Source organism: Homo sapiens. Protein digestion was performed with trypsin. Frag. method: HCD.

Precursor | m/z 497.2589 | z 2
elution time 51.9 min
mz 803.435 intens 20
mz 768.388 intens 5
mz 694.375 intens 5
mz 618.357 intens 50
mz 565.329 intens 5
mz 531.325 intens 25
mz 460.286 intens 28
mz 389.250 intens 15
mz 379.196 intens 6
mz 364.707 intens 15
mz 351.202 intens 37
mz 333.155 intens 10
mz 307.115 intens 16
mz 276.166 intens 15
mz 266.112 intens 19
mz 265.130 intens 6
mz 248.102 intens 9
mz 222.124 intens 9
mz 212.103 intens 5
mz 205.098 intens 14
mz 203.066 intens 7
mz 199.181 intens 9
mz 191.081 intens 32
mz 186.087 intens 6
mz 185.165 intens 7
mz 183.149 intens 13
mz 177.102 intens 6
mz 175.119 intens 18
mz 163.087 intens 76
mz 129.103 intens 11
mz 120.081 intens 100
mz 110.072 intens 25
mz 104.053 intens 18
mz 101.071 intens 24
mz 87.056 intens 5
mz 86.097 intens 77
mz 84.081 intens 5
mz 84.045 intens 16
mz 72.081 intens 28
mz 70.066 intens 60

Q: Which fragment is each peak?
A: 175.119 y1 +R | 276.166 y2 +T | 389.250 y3 +L | 460.286 y4 +A | 531.325 y5 +A | 618.357 y6 +S | 803.435 y8 +GQ | 191.081 b1 +[+43.0058]-F | 248.102 b2 +G | 364.707 y7-H2O++ | 163.087 a1 | 186.087 internal GQ | 84.045 Q-NH3 immonium | 86.097 L/I immonium | 101.071 Q immonium | 120.081 F immonium

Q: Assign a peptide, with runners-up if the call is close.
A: [+43.0058]-FGQSAALTR, 0.99

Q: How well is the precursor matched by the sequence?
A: With a calculated m/z of 497.2592, the error comes to -0.7 ppm.

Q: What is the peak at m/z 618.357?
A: m/z 618.357 is due to y6, that is, the last 6 residues (SAALTR), charge 1+.

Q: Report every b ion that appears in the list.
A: b1 and b2.

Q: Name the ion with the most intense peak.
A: The peak at m/z 120.081 belongs to F immonium, i.e. the immonium ion of phenylalanine.